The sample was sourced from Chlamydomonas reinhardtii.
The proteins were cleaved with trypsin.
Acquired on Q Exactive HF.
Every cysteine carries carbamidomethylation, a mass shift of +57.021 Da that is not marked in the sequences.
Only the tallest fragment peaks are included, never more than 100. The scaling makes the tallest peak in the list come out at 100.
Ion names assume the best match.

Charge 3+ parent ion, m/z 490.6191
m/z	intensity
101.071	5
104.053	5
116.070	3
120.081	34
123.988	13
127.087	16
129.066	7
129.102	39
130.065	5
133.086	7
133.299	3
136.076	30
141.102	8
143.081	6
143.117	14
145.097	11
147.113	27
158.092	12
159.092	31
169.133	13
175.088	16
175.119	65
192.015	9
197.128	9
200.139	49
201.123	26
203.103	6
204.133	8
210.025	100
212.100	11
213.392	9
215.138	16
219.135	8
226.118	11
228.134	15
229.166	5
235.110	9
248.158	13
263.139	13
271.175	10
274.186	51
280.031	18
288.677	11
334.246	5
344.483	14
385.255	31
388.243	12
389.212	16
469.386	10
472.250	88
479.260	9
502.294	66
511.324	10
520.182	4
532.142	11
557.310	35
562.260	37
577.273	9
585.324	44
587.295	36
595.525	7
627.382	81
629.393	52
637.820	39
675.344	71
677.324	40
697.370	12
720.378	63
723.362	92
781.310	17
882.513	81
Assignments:
101.071  immonium Q
127.087  b3-H2O(2+)
129.102  y1-H2O
147.113  y1
200.139  b2
204.133  y2
271.175  b3
472.250  b6
585.324  b7
629.393  y7
Possible sequences:
1. KAASGGLGQAAAALVGK (probable, 90%)
Modifications: none | Calculated mass: 1468.8362 Da | Backbone bonds with an ion: 7 of 16 | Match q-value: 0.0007 | Species: Chlamydomonas reinhardtii | Neutral mass: 1468.835 Da | Order not shown by the fragments: K1-A2, S4-G6, G8-A10, A11-V15